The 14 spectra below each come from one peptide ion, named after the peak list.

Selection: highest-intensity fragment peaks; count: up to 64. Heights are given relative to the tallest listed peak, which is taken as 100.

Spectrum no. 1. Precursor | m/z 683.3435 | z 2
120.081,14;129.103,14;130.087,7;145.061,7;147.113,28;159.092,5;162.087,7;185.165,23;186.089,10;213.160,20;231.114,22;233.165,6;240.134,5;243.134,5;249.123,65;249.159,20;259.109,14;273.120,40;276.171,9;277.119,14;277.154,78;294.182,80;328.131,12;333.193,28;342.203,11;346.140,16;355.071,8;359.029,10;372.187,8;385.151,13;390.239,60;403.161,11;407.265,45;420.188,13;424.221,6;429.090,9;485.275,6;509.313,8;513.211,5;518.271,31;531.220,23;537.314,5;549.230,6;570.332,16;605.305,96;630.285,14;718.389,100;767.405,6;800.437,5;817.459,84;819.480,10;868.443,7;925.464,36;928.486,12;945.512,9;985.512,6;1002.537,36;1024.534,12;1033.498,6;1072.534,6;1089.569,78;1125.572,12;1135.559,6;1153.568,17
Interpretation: EFSGQVISGQWK
P(correct): 99%
Assignments:
120.081,14 imm F;129.103,14 y1-H2O;130.087,7 y1-NH3;145.061,7 SG internal;147.113,28 y1;159.092,5 imm W;162.087,7 unknown;185.165,23 VI-CO internal;186.089,10 GQ internal;213.160,20 VI internal;231.114,22 unknown;233.165,6 unknown;240.134,5 unknown;243.134,5 unknown;249.123,65 a2;249.159,20 unknown;259.109,14 b2-H2O;273.120,40 SGQ internal;276.171,9 unknown;277.119,14 b2;277.154,78 unknown;294.182,80 unknown;328.131,12 unknown;333.193,28 y2;342.203,11 unknown;346.140,16 b3-H2O;355.071,8 unknown;359.029,10 unknown;372.187,8 SGQV internal;385.151,13 unknown;390.239,60 unknown;403.161,11 b4-H2O;407.265,45 unknown;420.188,13 FSGQ internal;424.221,6 unknown;429.090,9 unknown;485.275,6 unknown;509.313,8 unknown;513.211,5 unknown;518.271,31 y4;531.220,23 b5-H2O;537.314,5 unknown;549.230,6 b5;570.332,16 unknown;605.305,96 y5;630.285,14 b6-H2O;718.389,100 y6;767.405,6 unknown;800.437,5 y7-NH3;817.459,84 y7;819.480,10 unknown;868.443,7 unknown;925.464,36 unknown;928.486,12 y8-NH3;945.512,9 y8;985.512,6 y9-NH3;1002.537,36 y9;1024.534,12 unknown;1033.498,6 b10;1072.534,6 y10-NH3;1089.569,78 y10;1125.572,12 unknown;1135.559,6 unknown;1153.568,17 unknown

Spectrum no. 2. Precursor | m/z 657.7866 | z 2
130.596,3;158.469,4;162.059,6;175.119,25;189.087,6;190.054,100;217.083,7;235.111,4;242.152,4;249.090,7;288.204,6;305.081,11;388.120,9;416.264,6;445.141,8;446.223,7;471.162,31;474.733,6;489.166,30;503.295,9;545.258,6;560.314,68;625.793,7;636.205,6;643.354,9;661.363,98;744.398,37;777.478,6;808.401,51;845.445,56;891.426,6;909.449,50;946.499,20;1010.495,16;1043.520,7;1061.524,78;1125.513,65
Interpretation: (+42.01)-M(+15.99)DTTM(+15.99)TGSQIR
P(correct): 99%
Assignments:
130.596,3 unknown;158.469,4 unknown;162.059,6 a1;175.119,25 y1;189.087,6 DT-CO internal;190.054,100 b1;217.083,7 DT internal;235.111,4 unknown;242.152,4 QI internal;249.090,7 TM(+15.99) internal;288.204,6 y2;305.081,11 b2;388.120,9 b3-H2O;416.264,6 y3;445.141,8 unknown;446.223,7 y8-H2O^2+;471.162,31 unknown;474.733,6 unknown;489.166,30 b4-H2O;503.295,9 y4;545.258,6 unknown;560.314,68 y5;625.793,7 precursor-CH4SO^2+;636.205,6 b5-H2O;643.354,9 y6-H2O;661.363,98 y6;744.398,37 y7-CH4SO;777.478,6 unknown;808.401,51 y7;845.445,56 y8-CH4SO;891.426,6 unknown;909.449,50 y8;946.499,20 y9-CH4SO;1010.495,16 y9;1043.520,7 unknown;1061.524,78 y10-CH4SO;1125.513,65 y10

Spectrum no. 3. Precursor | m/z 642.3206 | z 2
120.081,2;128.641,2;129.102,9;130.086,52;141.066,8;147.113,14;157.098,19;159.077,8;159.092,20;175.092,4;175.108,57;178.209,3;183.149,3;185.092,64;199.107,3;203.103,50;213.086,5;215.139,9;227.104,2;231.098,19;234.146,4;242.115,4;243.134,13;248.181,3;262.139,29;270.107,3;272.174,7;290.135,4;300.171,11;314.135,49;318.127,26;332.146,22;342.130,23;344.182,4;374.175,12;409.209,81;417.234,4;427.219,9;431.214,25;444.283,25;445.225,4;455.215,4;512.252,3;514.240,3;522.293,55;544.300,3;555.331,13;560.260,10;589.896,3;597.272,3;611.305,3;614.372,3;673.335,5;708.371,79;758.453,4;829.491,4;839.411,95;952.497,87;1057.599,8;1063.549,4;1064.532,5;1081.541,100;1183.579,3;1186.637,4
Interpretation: TTELMWIFDK
P(correct): 99%
Assignments:
120.081,2 imm F;128.641,2 unknown;129.102,9 y1-H2O;130.086,52 y1-NH3;141.066,8 unknown;147.113,14 y1;157.098,19 unknown;159.077,8 unknown;159.092,20 imm W;175.092,4 unknown;175.108,57 a2;178.209,3 unknown;183.149,3 unknown;185.092,64 b2-H2O;199.107,3 unknown;203.103,50 b2;213.086,5 TE-H2O internal;215.139,9 EL-CO internal;227.104,2 unknown;231.098,19 TE internal;234.146,4 unknown;242.115,4 unknown;243.134,13 EL internal;248.181,3 unknown;262.139,29 y2;270.107,3 unknown;272.174,7 WI-CO internal;290.135,4 MW-CO internal;300.171,11 WI internal;314.135,49 b3-H2O;318.127,26 MW internal;332.146,22 b3;342.130,23 unknown;344.182,4 TEL internal;374.175,12 ELM internal;409.209,81 y3;417.234,4 a4;427.219,9 b4-H2O;431.214,25 LMW internal;444.283,25 unknown;445.225,4 b4;455.215,4 unknown;512.252,3 unknown;514.240,3 unknown;522.293,55 y4;544.300,3 unknown;555.331,13 unknown;560.260,10 unknown;589.896,3 unknown;597.272,3 unknown;611.305,3 unknown;614.372,3 unknown;673.335,5 unknown;708.371,79 y5;758.453,4 unknown;829.491,4 unknown;839.411,95 y6;952.497,87 y7;1057.599,8 unknown;1063.549,4 unknown;1064.532,5 unknown;1081.541,100 y8;1183.579,3 unknown;1186.637,4 unknown

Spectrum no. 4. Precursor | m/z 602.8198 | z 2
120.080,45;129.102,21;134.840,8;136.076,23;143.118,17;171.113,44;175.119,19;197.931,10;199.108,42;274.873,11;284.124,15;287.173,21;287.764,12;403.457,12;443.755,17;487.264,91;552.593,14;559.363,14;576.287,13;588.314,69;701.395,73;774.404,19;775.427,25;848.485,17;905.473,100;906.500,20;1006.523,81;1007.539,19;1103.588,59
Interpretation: TPTGFLTPASGR
P(correct): 99%
Assignments:
120.080,45 imm F;129.102,21 unknown;134.840,8 unknown;136.076,23 unknown;143.118,17 unknown;171.113,44 a2;175.119,19 y1;197.931,10 unknown;199.108,42 b2;274.873,11 unknown;284.124,15 unknown;287.173,21 unknown;287.764,12 unknown;403.457,12 unknown;443.755,17 unknown;487.264,91 y5;552.593,14 unknown;559.363,14 unknown;576.287,13 unknown;588.314,69 y6;701.395,73 y7;774.404,19 unknown;775.427,25 unknown;848.485,17 unknown;905.473,100 unknown;906.500,20 unknown;1006.523,81 unknown;1007.539,19 unknown;1103.588,59 y11

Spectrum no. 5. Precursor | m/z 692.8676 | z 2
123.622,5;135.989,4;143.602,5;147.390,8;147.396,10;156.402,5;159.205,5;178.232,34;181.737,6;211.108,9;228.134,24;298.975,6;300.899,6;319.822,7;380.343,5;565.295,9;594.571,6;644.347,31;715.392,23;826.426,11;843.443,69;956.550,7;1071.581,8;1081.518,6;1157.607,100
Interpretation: VQSNIQAGNQAVR
P(correct): 90%
Assignments:
123.622,5 unknown;135.989,4 unknown;143.602,5 unknown;147.390,8 unknown;147.396,10 unknown;156.402,5 unknown;159.205,5 unknown;178.232,34 unknown;181.737,6 unknown;211.108,9 b2-NH3;228.134,24 b2;298.975,6 unknown;300.899,6 unknown;319.822,7 unknown;380.343,5 unknown;565.295,9 unknown;594.571,6 unknown;644.347,31 y6;715.392,23 unknown;826.426,11 unknown;843.443,69 y8;956.550,7 unknown;1071.581,8 unknown;1081.518,6 unknown;1157.607,100 y11

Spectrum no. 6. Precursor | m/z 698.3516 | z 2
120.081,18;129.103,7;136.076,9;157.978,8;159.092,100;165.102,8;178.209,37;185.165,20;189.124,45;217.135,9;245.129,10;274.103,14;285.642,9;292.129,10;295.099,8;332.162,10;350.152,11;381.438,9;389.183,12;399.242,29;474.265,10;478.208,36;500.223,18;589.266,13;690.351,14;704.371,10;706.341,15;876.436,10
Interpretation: IVWYQPFSGEAV
P(correct): 90%
Assignments:
120.081,18 imm F;129.103,7 unknown;136.076,9 imm Y;157.978,8 unknown;159.092,100 imm W;165.102,8 unknown;178.209,37 unknown;185.165,20 a2;189.124,45 y2;217.135,9 PF-CO internal;245.129,10 PF internal;274.103,14 SGE internal;285.642,9 unknown;292.129,10 YQ internal;295.099,8 unknown;332.162,10 PFS internal;350.152,11 WY internal;381.438,9 unknown;389.183,12 YQP internal;399.242,29 b3;474.265,10 unknown;478.208,36 WYQ internal;500.223,18 unknown;589.266,13 PFSGEA internal;690.351,14 b5;704.371,10 unknown;706.341,15 y7;876.436,10 unknown

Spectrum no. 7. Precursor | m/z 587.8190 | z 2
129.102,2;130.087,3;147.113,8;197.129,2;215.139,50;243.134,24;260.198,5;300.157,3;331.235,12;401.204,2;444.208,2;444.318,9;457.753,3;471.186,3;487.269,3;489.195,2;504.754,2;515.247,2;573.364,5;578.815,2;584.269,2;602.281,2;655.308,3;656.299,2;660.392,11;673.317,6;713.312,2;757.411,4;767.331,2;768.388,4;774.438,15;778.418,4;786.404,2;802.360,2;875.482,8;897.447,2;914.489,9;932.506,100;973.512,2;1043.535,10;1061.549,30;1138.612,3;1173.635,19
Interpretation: LEGTNSEIALK
P(correct): 99%
Assignments:
129.102,2 y1-H2O;130.087,3 y1-NH3;147.113,8 y1;197.129,2 unknown;215.139,50 a2;243.134,24 b2;260.198,5 y2;300.157,3 b3;331.235,12 y3;401.204,2 b4;444.208,2 NSEI internal;444.318,9 y4;457.753,3 y9-H2O^2+;471.186,3 unknown;487.269,3 unknown;489.195,2 unknown;504.754,2 unknown;515.247,2 b5;573.364,5 y5;578.815,2 precursor-H2O^2+;584.269,2 b6-H2O;602.281,2 b6;655.308,3 unknown;656.299,2 unknown;660.392,11 y6;673.317,6 unknown;713.312,2 b7-H2O;757.411,4 y7-NH3;767.331,2 unknown;768.388,4 unknown;774.438,15 y7;778.418,4 unknown;786.404,2 unknown;802.360,2 unknown;875.482,8 y8;897.447,2 unknown;914.489,9 y9-H2O;932.506,100 y9;973.512,2 unknown;1043.535,10 y10-H2O;1061.549,30 y10;1138.612,3 unknown;1173.635,19 unknown

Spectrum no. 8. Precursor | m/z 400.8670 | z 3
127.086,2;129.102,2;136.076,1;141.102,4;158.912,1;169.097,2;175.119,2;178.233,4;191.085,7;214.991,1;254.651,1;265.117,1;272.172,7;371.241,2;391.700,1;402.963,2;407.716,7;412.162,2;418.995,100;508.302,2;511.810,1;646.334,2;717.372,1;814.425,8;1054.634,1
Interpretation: M(+15.99)APAPAMDKPR
P(correct): 99%
Assignments:
127.086,2 unknown;129.102,2 unknown;136.076,1 unknown;141.102,4 unknown;158.912,1 unknown;169.097,2 unknown;175.119,2 y1;178.233,4 unknown;191.085,7 a2;214.991,1 unknown;254.651,1 unknown;265.117,1 unknown;272.172,7 y2;371.241,2 unknown;391.700,1 unknown;402.963,2 unknown;407.716,7 y7^2+;412.162,2 unknown;418.995,100 unknown;508.302,2 unknown;511.810,1 unknown;646.334,2 y5;717.372,1 y6;814.425,8 y7;1054.634,1 unknown

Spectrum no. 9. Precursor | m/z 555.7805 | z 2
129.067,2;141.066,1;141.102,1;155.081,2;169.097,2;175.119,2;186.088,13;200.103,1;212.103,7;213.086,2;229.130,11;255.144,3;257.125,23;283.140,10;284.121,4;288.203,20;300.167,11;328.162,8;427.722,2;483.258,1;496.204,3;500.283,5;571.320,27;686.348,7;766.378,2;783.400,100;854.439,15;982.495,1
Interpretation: AGGAAPDAPDLR
P(correct): 99%
Assignments:
129.067,2 b2;141.066,1 unknown;141.102,1 AP-CO internal;155.081,2 unknown;169.097,2 AP internal;175.119,2 y1;186.088,13 b3;200.103,1 GAA internal;212.103,7 unknown;213.086,2 PD internal;229.130,11 a4;255.144,3 unknown;257.125,23 b4;283.140,10 unknown;284.121,4 unknown;288.203,20 y2;300.167,11 a5;328.162,8 b5;427.722,2 y8^2+;483.258,1 y4-NH3;496.204,3 PDAPD internal;500.283,5 y4;571.320,27 y5;686.348,7 y6;766.378,2 y7-NH3;783.400,100 y7;854.439,15 y8;982.495,1 y10

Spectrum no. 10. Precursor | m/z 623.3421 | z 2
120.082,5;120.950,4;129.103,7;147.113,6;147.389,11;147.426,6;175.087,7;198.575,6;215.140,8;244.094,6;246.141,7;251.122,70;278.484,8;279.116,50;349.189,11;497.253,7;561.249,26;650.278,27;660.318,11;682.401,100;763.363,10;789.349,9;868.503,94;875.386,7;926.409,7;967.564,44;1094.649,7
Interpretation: MFVSVPRPQGK
P(correct): 90%
Assignments:
120.082,5 imm F;120.950,4 unknown;129.103,7 y1-H2O;147.113,6 y1;147.389,11 unknown;147.426,6 unknown;175.087,7 unknown;198.575,6 unknown;215.140,8 unknown;244.094,6 unknown;246.141,7 unknown;251.122,70 a2;278.484,8 unknown;279.116,50 b2;349.189,11 unknown;497.253,7 unknown;561.249,26 unknown;650.278,27 unknown;660.318,11 unknown;682.401,100 y6;763.363,10 unknown;789.349,9 unknown;868.503,94 y8;875.386,7 unknown;926.409,7 unknown;967.564,44 y9;1094.649,7 unknown

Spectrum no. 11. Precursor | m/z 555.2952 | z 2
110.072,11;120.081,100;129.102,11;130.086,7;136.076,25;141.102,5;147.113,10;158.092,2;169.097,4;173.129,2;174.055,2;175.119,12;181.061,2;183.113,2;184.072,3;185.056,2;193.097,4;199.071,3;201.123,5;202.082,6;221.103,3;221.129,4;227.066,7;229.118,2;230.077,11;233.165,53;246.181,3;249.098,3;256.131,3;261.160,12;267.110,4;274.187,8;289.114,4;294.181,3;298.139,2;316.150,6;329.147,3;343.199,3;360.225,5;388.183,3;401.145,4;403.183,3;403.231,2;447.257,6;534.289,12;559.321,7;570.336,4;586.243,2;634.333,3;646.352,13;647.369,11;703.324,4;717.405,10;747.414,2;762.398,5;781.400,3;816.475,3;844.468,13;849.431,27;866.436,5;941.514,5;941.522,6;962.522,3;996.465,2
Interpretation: FLSDISSNVK
P(correct): 99%
Assignments:
110.072,11 unknown;120.081,100 imm F;129.102,11 y1-H2O;130.086,7 y1-NH3;136.076,25 unknown;141.102,5 unknown;147.113,10 y1;158.092,2 unknown;169.097,4 unknown;173.129,2 LS-CO internal;174.055,2 unknown;175.119,12 unknown;181.061,2 unknown;183.113,2 LS-H2O internal;184.072,3 SN-H2O internal;185.056,2 unknown;193.097,4 unknown;199.071,3 unknown;201.123,5 LS internal;202.082,6 SN internal;221.103,3 unknown;221.129,4 unknown;227.066,7 unknown;229.118,2 DI internal;230.077,11 unknown;233.165,53 a2;246.181,3 y2;249.098,3 unknown;256.131,3 unknown;261.160,12 b2;267.110,4 unknown;274.187,8 unknown;289.114,4 SSN internal;294.181,3 unknown;298.139,2 LSD-H2O internal;316.150,6 LSD internal;329.147,3 unknown;343.199,3 y3-NH3;360.225,5 y3;388.183,3 SSNV internal;401.145,4 unknown;403.183,3 SDIS internal;403.231,2 unknown;447.257,6 y4;534.289,12 y5;559.321,7 unknown;570.336,4 unknown;586.243,2 unknown;634.333,3 unknown;646.352,13 unknown;647.369,11 y6;703.324,4 unknown;717.405,10 unknown;747.414,2 unknown;762.398,5 y7;781.400,3 unknown;816.475,3 unknown;844.468,13 unknown;849.431,27 y8;866.436,5 unknown;941.514,5 unknown;941.522,6 unknown;962.522,3 y9;996.465,2 unknown

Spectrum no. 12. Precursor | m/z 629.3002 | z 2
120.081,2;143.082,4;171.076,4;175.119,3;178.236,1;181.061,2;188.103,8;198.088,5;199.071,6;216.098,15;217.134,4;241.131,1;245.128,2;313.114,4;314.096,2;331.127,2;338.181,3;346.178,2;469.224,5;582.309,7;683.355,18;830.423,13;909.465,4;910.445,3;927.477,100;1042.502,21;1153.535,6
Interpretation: NTDPFTLMYR
P(correct): 99%
Assignments:
120.081,2 imm F;143.082,4 unknown;171.076,4 unknown;175.119,3 y1;178.236,1 unknown;181.061,2 unknown;188.103,8 a2;198.088,5 b2-H2O;199.071,6 b2-NH3;216.098,15 b2;217.134,4 PF-CO internal;241.131,1 unknown;245.128,2 PF internal;313.114,4 b3-H2O;314.096,2 b3-NH3;331.127,2 b3;338.181,3 y2;346.178,2 PFT internal;469.224,5 y3;582.309,7 y4;683.355,18 y5;830.423,13 y6;909.465,4 y7-H2O;910.445,3 y7-NH3;927.477,100 y7;1042.502,21 y8;1153.535,6 unknown

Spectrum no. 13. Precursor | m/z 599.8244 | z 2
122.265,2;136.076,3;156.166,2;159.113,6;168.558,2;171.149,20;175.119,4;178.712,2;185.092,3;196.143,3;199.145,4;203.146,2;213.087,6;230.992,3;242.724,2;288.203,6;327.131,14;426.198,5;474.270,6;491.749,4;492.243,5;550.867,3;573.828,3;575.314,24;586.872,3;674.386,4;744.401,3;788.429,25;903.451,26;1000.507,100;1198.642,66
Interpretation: VVPDNVTGEIR
P(correct): 99%
Assignments:
122.265,2 unknown;136.076,3 unknown;156.166,2 unknown;159.113,6 unknown;168.558,2 unknown;171.149,20 a2;175.119,4 y1;178.712,2 unknown;185.092,3 PD-CO internal;196.143,3 unknown;199.145,4 b2;203.146,2 unknown;213.087,6 PD internal;230.992,3 unknown;242.724,2 unknown;288.203,6 y2;327.131,14 PDN internal;426.198,5 VPDN internal;474.270,6 y4;491.749,4 y9-H2O^2+;492.243,5 y9-NH3^2+;550.867,3 unknown;573.828,3 unknown;575.314,24 y5;586.872,3 unknown;674.386,4 y6;744.401,3 unknown;788.429,25 y7;903.451,26 y8;1000.507,100 y9;1198.642,66 precursor

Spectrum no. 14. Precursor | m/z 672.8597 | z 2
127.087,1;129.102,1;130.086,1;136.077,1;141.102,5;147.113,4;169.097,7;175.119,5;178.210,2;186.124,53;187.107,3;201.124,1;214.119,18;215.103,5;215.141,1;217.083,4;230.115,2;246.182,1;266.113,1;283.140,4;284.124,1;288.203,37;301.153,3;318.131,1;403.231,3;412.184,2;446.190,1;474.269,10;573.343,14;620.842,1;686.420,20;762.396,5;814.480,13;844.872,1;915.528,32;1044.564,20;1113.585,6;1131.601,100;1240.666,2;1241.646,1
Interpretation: NVSETQLVADIR
P(correct): 99%
Assignments:
127.087,1 unknown;129.102,1 unknown;130.086,1 unknown;136.077,1 unknown;141.102,5 unknown;147.113,4 unknown;169.097,7 VS-H2O internal;175.119,5 y1;178.210,2 unknown;186.124,53 a2;187.107,3 VS internal;201.124,1 unknown;214.119,18 b2;215.103,5 unknown;215.141,1 unknown;217.083,4 SE internal;230.115,2 TQ internal;246.182,1 unknown;266.113,1 unknown;283.140,4 b3-H2O;284.124,1 b3-NH3;288.203,37 y2;301.153,3 b3;318.131,1 SET internal;403.231,3 y3;412.184,2 b4-H2O;446.190,1 SETQ internal;474.269,10 y4;573.343,14 y5;620.842,1 unknown;686.420,20 y6;762.396,5 unknown;814.480,13 y7;844.872,1 unknown;915.528,32 y8;1044.564,20 y9;1113.585,6 y10-H2O;1131.601,100 y10;1240.666,2 unknown;1241.646,1 unknown

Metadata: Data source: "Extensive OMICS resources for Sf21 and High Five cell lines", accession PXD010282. Organisms in this study: Spodoptera frugiperda and Trichoplusia ni. Digestion was done with trypsin. Where isotope peaks gave a fragment's charge, it was converted to its singly charged m/z.